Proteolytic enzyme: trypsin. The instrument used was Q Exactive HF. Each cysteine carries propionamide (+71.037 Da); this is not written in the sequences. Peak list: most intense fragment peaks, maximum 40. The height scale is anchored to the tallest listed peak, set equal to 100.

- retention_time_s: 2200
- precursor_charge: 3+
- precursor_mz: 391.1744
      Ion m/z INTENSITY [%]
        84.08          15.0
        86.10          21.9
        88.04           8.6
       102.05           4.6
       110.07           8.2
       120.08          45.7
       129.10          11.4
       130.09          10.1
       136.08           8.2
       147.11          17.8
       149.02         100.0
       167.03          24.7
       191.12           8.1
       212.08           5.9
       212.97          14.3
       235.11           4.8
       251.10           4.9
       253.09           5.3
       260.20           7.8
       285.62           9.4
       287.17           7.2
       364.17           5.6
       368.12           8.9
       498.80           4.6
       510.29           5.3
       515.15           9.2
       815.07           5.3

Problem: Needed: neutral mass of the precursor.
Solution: Multiplying (m/z − 1.00728) by 3 gives a neutral mass of 1170.501 Da.

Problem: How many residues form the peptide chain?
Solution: It has 9 residues.

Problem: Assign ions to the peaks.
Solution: y1 +K at 147.11 | y2 +I at 260.20 | y4 +SY at 510.29 | b2 +DH at 253.09 | b3 +D at 368.12 | b4 +M(+15.99) at 515.15 | y1-H2O at 129.10 | y1-NH3 at 130.09 | a1 at 88.04 | internal FS at 235.11 | internal SY at 251.10 | imm(K-NH3) at 84.08 | imm(L/I) at 86.10 | imm(H) at 110.07 | imm(F) at 120.08 | imm(Y) at 136.08

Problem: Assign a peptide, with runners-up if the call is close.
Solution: DHDM(+15.99)FSYIK (confidence 0.99)

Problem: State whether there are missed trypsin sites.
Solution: None present.